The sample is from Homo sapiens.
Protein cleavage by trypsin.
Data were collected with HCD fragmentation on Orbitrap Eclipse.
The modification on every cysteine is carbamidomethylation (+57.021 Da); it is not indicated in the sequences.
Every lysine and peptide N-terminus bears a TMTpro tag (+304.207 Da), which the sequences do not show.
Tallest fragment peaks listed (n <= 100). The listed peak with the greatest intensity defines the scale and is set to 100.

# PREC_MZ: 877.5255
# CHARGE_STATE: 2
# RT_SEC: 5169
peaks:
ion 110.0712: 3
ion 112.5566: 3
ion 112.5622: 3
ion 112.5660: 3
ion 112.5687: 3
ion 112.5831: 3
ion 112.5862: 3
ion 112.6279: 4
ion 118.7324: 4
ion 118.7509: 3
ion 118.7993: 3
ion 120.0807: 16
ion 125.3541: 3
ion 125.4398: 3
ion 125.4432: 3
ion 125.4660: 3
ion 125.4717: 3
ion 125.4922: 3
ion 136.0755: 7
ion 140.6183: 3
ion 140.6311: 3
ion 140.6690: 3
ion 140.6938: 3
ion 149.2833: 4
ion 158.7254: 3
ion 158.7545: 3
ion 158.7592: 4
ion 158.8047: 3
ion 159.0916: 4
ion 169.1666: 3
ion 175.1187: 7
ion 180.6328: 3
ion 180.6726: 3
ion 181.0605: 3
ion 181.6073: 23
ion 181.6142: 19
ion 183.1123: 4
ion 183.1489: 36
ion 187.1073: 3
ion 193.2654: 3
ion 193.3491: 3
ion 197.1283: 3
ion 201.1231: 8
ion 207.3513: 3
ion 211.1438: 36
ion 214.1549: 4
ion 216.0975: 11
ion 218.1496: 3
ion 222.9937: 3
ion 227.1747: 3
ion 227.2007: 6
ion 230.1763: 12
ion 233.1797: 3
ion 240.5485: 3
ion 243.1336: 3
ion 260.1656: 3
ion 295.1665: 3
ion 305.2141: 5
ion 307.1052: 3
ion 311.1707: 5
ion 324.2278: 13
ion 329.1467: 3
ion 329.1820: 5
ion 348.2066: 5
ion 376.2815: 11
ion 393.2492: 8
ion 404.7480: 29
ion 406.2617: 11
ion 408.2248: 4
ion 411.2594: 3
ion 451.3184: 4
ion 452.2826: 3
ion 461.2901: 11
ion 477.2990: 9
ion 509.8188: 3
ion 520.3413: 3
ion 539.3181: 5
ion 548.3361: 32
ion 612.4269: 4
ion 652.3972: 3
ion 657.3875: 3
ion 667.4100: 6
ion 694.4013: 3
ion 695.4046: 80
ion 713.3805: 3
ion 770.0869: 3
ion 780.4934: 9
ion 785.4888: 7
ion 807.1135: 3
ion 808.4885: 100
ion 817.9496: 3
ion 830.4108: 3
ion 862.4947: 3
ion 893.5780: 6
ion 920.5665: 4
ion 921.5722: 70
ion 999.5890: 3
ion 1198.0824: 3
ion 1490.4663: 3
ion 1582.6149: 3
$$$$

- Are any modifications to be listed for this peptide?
  No, there is none to report.

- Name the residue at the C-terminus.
  Tyrosine [Y].

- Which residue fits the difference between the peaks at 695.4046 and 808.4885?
  Delta = 113.0839; match: leucine or isoleucine (L/I) (residue mass 113.0841).

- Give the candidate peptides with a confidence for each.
  TAAFLLPILSQIY, confident, 99%

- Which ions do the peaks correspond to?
  120.0807 immonium F
136.0755 immonium Y
183.1123 internal LS-H2O
183.1489 internal LP-CO
201.1231 internal LS
211.1438 internal LP
216.0975 internal SQ
227.1747 internal LL
295.1665 y2+
305.2141 cleaved tag
311.1707 internal LSQ-H2O
324.2278 internal LLP
329.1820 internal LSQ
406.2617 b1+
411.2594 internal PILS
477.2990 b2+
520.3413 a3+
539.3181 internal PILSQ
548.3361 b3+
667.4100 a4+
695.4046 b4+
780.4934 a5+
808.4885 b5+
893.5780 a6+
921.5722 b6+

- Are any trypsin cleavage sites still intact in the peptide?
  Count: 0.